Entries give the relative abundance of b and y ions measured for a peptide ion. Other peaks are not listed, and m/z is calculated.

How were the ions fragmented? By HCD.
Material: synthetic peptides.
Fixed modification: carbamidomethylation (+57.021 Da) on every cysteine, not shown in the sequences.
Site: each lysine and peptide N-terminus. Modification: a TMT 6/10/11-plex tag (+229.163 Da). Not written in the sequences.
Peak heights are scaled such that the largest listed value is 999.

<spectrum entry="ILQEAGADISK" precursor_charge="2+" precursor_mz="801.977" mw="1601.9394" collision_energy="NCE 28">
<mass>343.254 456.338 463.308 576.392 584.397 713.440 784.477 819.477 890.514 1027.562 1260.700</mass>
<height>999 666 333 999 333 666 333 333 333 666 333</height>
<ion>"b1" "b2" "y2" "y3" "b3" "b4" "b5" "y6" "y7" "b8" "y10"</ion>
</spectrum>

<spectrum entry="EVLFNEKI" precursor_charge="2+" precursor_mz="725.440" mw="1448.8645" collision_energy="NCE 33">
<mass>359.213 458.281 489.360 571.365 618.402 659.892 718.434 732.445 832.477 879.514 961.519 992.598 1091.666</mass>
<height>969 799 619 729 230 999 430 529 170 639 300 470 390</height>
<ion>"b1" "b2" "y2" "b3" "y3" "b7^2" "b4" "y4" "b5" "y5" "b6" "y6" "y7"</ion>
</spectrum>

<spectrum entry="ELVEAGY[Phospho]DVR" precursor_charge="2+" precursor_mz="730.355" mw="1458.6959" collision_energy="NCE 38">
<mass>175.119 274.187 359.213 472.297 571.365 689.265 700.408 760.303 771.445 828.466 889.345 988.414 1071.496 1101.498 1186.523 1285.591</mass>
<height>260 999 280 210 180 30 190 110 90 60 30 50 30 70 210 30</height>
<ion>"y1" "y2" "b1" "b2" "b3" "y5" "b4" "y6" "b5" "b6" "y7" "y8" "b7" "y9" "b8" "b9"</ion>
</spectrum>

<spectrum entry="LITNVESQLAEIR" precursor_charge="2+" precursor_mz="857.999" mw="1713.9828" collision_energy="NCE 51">
<mass>175.119 288.203 343.254 417.246 456.338 488.283 557.386 601.367 671.429 729.425 770.497 816.457 899.540 986.572</mass>
<height>779 470 999 30 390 40 210 20 420 10 110 40 60 20</height>
<ion>"y1" "y2" "b1" "y3" "b2" "y4" "b3" "y5" "b4" "y6" "b5" "y7" "b6" "b7"</ion>
</spectrum>

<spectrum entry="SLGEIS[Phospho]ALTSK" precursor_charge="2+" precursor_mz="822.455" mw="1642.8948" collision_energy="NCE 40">
<mass>317.202 376.276 430.286 463.308 487.308 564.355 616.350 677.440 729.434 748.477</mass>
<height>869 999 410 430 290 450 839 160 220 160</height>
<ion>"b1" "y1" "b2" "y2" "b3" "y3" "b4" "y4" "b5" "y5"</ion>
</spectrum>